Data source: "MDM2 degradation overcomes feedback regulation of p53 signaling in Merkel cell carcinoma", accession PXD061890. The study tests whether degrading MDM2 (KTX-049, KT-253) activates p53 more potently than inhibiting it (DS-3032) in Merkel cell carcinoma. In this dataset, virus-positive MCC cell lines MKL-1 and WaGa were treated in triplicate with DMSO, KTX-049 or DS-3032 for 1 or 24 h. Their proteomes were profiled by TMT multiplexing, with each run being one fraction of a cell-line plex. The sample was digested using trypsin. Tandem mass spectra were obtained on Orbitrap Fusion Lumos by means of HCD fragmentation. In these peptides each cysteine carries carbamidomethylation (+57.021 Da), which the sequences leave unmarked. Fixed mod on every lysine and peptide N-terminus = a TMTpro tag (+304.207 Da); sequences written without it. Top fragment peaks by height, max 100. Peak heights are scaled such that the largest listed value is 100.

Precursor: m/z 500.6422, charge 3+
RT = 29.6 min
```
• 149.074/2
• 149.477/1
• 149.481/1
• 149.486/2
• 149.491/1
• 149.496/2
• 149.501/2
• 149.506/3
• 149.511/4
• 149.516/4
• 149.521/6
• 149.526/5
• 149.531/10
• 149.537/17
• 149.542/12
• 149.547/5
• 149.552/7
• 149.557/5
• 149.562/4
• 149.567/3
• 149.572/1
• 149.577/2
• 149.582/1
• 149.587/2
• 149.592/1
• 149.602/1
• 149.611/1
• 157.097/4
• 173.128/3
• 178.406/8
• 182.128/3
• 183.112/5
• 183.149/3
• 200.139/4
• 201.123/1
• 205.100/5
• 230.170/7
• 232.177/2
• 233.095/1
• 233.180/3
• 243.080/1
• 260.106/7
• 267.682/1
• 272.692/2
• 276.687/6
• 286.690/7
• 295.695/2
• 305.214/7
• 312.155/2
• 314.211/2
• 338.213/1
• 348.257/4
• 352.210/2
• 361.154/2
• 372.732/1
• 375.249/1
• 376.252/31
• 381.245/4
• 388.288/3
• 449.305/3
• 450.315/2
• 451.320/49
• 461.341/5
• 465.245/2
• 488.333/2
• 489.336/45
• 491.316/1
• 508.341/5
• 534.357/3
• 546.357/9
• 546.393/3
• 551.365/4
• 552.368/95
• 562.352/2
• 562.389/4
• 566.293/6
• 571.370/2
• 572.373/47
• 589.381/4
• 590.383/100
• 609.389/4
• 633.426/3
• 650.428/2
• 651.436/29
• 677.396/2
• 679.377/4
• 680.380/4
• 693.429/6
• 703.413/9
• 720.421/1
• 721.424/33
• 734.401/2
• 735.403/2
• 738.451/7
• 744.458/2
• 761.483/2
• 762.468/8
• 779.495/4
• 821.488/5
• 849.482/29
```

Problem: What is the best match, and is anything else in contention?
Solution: AITMQVTK - 99%

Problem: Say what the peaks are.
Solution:
- 173.128: VT-CO internal
- 183.112: VT-H2O internal
- 201.123: VT internal
- 205.100: TM-CO internal
- 233.095: TM internal
- 260.106: MQ internal
- 267.682: y2-H2O(2+)
- 276.687: y2(2+)
- 305.214: intact tag
- 348.257: a1
- 361.154: TMQ internal
- 376.252: b1
- 381.245: y4-H2O(2+)
- 451.320: y1
- 461.341: a2
- 489.336: b2
- 534.357: y2-H2O
- 552.368: y2
- 562.389: a3
- 572.373: b3-H2O
- 590.383: b3
- 633.426: y3-H2O
- 651.436: y3
- 693.429: a4
- 703.413: b4-H2O
- 721.424: b4
- 761.483: y4-H2O
- 762.468: y4-NH3
- 779.495: y4
- 821.488: a5
- 849.482: b5

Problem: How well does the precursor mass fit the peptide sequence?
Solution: We calculate m/z 500.6419, so the error is +0.6 ppm.

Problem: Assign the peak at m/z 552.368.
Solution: m/z 552.368 is labelled y2, which refers to the last 2 residues (TK), charge 1+.

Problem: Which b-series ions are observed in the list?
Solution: b1, b2, b3, b4 and b5.

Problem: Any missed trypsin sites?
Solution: None.